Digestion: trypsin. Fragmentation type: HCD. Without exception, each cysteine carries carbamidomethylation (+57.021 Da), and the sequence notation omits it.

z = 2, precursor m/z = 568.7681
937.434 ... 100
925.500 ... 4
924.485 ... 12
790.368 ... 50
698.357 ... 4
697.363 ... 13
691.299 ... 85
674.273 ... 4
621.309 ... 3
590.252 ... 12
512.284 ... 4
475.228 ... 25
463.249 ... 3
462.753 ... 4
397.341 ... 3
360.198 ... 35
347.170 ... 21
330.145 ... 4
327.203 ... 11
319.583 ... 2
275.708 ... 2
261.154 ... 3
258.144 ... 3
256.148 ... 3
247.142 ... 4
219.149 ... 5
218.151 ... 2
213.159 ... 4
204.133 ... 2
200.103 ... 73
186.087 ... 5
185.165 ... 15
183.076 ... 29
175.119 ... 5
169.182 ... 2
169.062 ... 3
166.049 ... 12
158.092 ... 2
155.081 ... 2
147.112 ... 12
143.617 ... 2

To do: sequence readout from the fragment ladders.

The precursor ion at m/z 568.7681 carries charge 2+, so its neutral mass is 1135.522 Da.

y series from the C-terminal end, starting value H2O + H+ (19.018):
y1 175.119: +156.101 = R
y3 360.198: +185.079 = a gap that may be A + N, or G + Q (this step gives no order)
y4 475.228: +115.030 = D
y5 590.252: +115.024 = D
y6 691.299: +101.047 = T
y7 790.368: +99.069 = V
y8 937.434: +147.066 = F
Gap between the last y ion and the whole peptide (MH+): 199.09 = a gap that may be A + Q (this step gives no order)

b series, read from the N-terminus, starting from a proton (1.007):
b2 200.103: +199.096 = a gap that may be A + Q (this step gives no order)
b3 347.170: +147.067 = F

What the steps support is <199.096>FVTDD<185.079>R; they leave the rest open.

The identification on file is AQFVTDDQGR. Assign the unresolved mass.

The gap of 199.096 is AQ, calculated 199.096.
The gap of 185.079 is QG, calculated 185.080.
Peptide mass: 1135.526 Da (calculated).

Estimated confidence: 99%
Peaks accounted for:
158.092,y1-NH3
175.119,y1
183.076,b2-NH3
186.087,QG internal
200.103,b2
219.149,FV-CO internal
247.142,FV internal
330.145,b3-NH3
347.170,b3
360.198,y3
475.228,y4
590.252,y5
674.273,y6-NH3
691.299,y6
790.368,y7
937.434,y8